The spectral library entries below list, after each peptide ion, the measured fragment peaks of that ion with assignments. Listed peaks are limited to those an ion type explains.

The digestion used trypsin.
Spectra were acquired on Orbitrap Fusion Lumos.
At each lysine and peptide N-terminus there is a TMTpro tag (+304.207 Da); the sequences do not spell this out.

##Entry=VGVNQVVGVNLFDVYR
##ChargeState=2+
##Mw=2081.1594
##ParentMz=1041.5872
Mass,height,Annotation
305.214,302,tag ion
321.157,90,y2-17
376.288,297,a1
404.283,733,b1
437.249,999,y3
461.304,354,b2
532.376,182,a3
560.372,305,b3
674.414,197,b4
802.473,454,b5
901.543,503,b6
926.468,248,y7
1000.610,398,b7
1033.069,368,prec-17^2
1057.629,101,b8
1082.558,501,y9
1156.699,162,b9
1181.629,496,y10
1270.746,92,b10
1280.697,261,y11
1408.757,144,y12
1522.796,446,y13
1678.890,684,y15
ID confidence: 0.99

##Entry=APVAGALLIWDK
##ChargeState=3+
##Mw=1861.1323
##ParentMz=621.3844
Mass,height,Annotation
305.214,385,tag ion
451.319,999,y1
566.346,591,y2
572.372,276,b3
700.429,435,b5
752.426,588,y3
771.467,780,b6
884.551,192,b7
997.643,58,b8
ID confidence: 0.99

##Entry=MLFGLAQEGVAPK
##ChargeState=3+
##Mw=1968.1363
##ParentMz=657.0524
Mass,height,Annotation
120.081,40,immonium F
200.103,86,AQ internal
258.108,95,QE internal
274.690,192,y2^2
297.119,26,QEG-18 internal
305.214,48,tag ion
310.208,30,y3^2
315.129,86,QEG internal
329.145,42,AQE internal
408.260,25,a1
436.255,108,b1
451.319,266,y1
521.344,14,a2
548.372,999,y2
549.337,145,b2
601.396,18,y3-18
619.409,293,y3
668.414,24,a3
696.407,161,b3
718.480,30,y4
753.428,763,b4
775.498,97,y5
838.516,104,a5
866.511,496,b5
904.542,32,y6
909.556,15,a6
937.548,396,b6
1065.608,55,b7
1194.648,24,b8
1234.646,14,b9-17
1251.671,62,b9
ID confidence: 0.99